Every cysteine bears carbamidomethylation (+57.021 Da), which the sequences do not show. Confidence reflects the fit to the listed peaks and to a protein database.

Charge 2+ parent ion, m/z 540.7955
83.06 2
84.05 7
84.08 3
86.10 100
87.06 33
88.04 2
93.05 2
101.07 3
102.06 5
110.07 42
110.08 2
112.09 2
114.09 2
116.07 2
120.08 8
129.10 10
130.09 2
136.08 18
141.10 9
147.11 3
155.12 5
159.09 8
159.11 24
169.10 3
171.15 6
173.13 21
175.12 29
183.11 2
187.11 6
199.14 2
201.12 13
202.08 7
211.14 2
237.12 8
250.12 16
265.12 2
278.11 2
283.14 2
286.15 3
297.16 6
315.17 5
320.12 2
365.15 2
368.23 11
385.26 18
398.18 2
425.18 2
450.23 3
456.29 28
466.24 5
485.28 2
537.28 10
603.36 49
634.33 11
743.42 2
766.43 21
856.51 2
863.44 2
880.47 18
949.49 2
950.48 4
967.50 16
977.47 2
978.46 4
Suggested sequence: LSNYFAPLR
Assignment confidence: firm
Alternative assignments: none close
Modifications: none | Chemical formula: C51H77N13O13 | Precursor mass error: +0.1 ppm | Stretches of unproven order: P7-L8
Interpreted peaks:
86.10: imm(L/I)
87.06: imm(N)
112.09: imm(R-NH3)
120.08: imm(F)
136.08: imm(Y)
141.10: AP-CO internal
169.10: AP internal
173.13: a2
175.12: y1
183.11: b2-H2O
201.12: b2
202.08: SN internal
211.14: PL internal
250.12: NY-CO internal
278.11: NY internal
297.16: b3-H2O
315.17: b3
365.15: SNY internal
368.23: y3-NH3
385.26: y3
425.18: NYF internal
456.29: y4
603.36: y5
766.43: y6
863.44: y7-NH3
880.47: y7
949.49: y8-H2O
950.48: y8-NH3
967.50: y8

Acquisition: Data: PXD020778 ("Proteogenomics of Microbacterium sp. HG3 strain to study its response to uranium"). Sampled organism(s): Microbacterium sp. Experimental condition: strain: HG3. enzyme=trypsin. Note that the instrument was Q Exactive HF.